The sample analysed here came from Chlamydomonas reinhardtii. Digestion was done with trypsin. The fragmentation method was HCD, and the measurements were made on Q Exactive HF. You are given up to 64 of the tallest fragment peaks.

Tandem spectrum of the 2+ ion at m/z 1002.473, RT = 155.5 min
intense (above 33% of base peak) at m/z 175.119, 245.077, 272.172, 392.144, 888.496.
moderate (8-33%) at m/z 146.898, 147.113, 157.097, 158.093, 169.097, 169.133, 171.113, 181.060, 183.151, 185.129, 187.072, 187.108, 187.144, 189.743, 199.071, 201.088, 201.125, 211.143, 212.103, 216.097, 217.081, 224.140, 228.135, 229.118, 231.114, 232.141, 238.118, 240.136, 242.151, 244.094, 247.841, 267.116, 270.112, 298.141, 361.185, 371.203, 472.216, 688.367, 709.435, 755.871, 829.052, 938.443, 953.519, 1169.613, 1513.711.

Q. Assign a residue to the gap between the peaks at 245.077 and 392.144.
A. Peak-to-peak difference 147.067; matches phenylalanine (F), residue mass 147.068.

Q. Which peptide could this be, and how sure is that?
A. {"DEFVSEQSEHKVEVEGR": "very strong, 99%"}

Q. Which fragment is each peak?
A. 175.119 y1, 232.141 y2, 361.185 y3, 688.367 y6, 953.519 y8, 1169.613 y10, 1513.711 y13, 245.077 b2, 392.144 b3, 158.093 y1-NH3, 217.081 a2

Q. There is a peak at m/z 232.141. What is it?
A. At m/z 232.141: y2, corresponding to the last 2 residues (GR), charge 1+.

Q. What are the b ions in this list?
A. b2 and b3.

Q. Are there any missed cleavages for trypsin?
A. missed=1; after K11.

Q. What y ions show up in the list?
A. y1, y2, y3, y6, y8, y10 and y13.